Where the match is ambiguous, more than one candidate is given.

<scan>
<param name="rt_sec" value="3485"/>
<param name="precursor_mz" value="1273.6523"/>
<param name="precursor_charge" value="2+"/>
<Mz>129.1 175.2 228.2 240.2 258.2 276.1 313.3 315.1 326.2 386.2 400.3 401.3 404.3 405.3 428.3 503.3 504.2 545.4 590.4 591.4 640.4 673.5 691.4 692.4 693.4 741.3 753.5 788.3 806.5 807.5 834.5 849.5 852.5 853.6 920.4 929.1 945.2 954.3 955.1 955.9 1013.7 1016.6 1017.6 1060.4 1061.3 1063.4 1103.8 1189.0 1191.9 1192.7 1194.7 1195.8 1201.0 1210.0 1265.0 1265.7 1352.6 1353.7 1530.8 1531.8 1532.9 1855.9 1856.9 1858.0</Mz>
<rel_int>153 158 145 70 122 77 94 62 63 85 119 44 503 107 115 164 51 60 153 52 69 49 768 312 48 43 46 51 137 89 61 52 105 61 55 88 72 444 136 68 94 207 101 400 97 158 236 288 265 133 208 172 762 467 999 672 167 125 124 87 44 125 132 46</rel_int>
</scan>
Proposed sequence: no reliable match
Neutral mass: 2545.290 Da

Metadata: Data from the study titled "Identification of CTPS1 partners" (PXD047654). The sample comes from Homo sapiens. The study asks which proteins associate with the CTP synthetase CTPS1. GFP-tagged CTPS1 or GFP alone was stably expressed in CTPS1-knockout HEK293T cells and pulled down with anti-GFP beads for interactor identification by LC-MS/MS, with four independent samples per bait. Recorded for this sample: strain: HEK293T; material: cells; extract: GFP-Trap immunoprecipitate, on-bead tryptic digest. Peptides were generated by digestion with trypsin. Precursors were fragmented using HCD; instrument: Orbitrap Fusion. Fragment masses are of low resolution, good to about 0.5 m/z.